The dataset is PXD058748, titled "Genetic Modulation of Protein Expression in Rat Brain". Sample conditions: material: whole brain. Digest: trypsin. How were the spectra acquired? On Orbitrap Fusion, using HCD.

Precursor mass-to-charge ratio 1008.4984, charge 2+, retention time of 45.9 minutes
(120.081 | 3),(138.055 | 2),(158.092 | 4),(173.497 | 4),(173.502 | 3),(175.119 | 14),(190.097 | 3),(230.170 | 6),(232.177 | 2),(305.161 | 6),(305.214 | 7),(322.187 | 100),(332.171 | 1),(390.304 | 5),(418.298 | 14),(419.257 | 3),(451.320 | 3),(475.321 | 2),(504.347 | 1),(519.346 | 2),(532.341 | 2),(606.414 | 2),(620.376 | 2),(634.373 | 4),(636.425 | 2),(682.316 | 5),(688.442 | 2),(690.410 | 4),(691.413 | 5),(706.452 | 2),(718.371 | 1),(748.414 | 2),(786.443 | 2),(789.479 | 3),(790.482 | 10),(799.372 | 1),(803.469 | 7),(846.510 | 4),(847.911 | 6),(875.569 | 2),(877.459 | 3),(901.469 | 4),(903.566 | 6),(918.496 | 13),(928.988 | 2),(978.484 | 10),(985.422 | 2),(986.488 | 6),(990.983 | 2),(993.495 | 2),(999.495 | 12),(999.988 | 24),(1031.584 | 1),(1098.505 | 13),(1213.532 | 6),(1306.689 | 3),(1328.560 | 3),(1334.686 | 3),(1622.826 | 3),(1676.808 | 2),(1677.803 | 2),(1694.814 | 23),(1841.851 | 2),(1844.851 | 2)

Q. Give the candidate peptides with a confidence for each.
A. [+304.2071]-NLRDDISSETSGDFR
Confidence: confident, 99%

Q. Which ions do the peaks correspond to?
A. 120.081 F immonium, 158.092 y1-17, 175.119 y1, 305.161 y2-17, 305.214 whole tag, 322.187 y2, 419.257 b1, 504.347 a2, 532.341 b2, 682.316 y6, 688.442 b3, 718.371 b10^2+, 786.443 b4-17, 799.372 y14^2+, 803.469 b4, 847.911 b13^2+, 901.469 b5-17, 918.496 b5, 985.422 y9, 999.495 precursor-18^2+, 999.988 precursor-17^2+, 1031.584 b6, 1098.505 y10, 1213.532 y11, 1306.689 a9, 1328.560 y12, 1334.686 b9, 1676.808 b13-18, 1677.803 b13-18 M+1, 1694.814 b13

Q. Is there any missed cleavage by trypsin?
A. Missed sites: 1, after R3.

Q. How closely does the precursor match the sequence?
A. The error is -2.9 ppm, given a calculated m/z of 1008.5013.